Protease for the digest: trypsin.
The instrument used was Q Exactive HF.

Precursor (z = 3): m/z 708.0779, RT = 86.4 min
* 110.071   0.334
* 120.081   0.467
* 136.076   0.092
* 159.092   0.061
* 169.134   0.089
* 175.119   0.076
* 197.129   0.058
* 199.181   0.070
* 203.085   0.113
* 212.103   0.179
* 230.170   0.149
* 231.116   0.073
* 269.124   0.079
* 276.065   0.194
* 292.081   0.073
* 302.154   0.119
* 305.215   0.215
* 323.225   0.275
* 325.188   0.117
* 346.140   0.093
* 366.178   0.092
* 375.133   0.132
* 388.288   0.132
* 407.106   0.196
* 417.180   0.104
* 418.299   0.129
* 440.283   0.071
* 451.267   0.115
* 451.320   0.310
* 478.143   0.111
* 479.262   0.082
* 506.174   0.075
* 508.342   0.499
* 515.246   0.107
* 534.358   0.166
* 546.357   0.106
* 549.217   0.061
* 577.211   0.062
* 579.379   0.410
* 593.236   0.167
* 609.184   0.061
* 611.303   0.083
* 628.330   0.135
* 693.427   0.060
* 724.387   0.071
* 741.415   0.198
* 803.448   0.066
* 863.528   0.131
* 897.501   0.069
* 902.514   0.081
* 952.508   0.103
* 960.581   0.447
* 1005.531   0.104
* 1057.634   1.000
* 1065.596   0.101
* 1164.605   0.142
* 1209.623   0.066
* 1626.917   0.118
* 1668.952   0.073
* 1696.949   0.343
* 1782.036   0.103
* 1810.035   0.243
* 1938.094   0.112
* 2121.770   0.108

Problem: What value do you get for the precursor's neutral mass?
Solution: 2121.212 Da, from (m/z − 1.00728) × 3.

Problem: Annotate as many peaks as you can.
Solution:
199.181,a2
212.103,int. PGG
269.124,int. PGGG
305.215,tag ion
325.188,int. NIP
366.178,int. PPGGG
451.320,y1
479.262,int. PPGGGL
508.342,y2
579.379,y3
611.303,b6-NH3
628.330,b6
724.387,b7-NH3
741.415,b7
863.528,y7
952.508,b9
960.581,y8
1057.634,y9
1065.596,b10

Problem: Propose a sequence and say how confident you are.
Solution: ILSAENIPNLPPGGGLAGK[+304.2071] (99%)